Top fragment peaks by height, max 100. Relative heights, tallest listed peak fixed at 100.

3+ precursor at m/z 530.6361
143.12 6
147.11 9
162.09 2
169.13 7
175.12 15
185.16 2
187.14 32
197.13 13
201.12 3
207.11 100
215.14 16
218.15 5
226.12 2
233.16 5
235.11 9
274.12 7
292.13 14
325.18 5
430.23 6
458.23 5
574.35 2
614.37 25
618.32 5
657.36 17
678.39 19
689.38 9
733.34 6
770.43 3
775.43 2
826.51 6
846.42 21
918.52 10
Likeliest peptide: SFGAPVITKDGVTVAK, probability 0.99
Mods: none
Chemical formula: C72H120N18O22
Matched intensity: 74%
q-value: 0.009
Order taken from the database: S1-F2, P5-I7, T8-K9, G11-V14
Assignments: 207.11 a2, 187.14 int IT-CO, 614.37 y12++, 678.39 y14++, 215.14 int IT, 292.13 b3, 197.13 int PV, 918.52 y9, 689.38 y7, 235.11 b2, 147.11 y1, 169.13 int PV-CO, 274.12 b3-H2O, 218.15 y2, 325.18 int GAPV, 201.12 y2-NH3, 574.35 y6, 226.12 int GAP

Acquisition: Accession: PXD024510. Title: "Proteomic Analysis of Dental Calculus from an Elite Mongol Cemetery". Sample details: organism: Homo sapiens; material: dental calculus (archaeological); extract: SP3 protein extraction, trypsin digest. The digesting enzyme was trypsin. Tandem mass spectra were obtained on Q Exactive.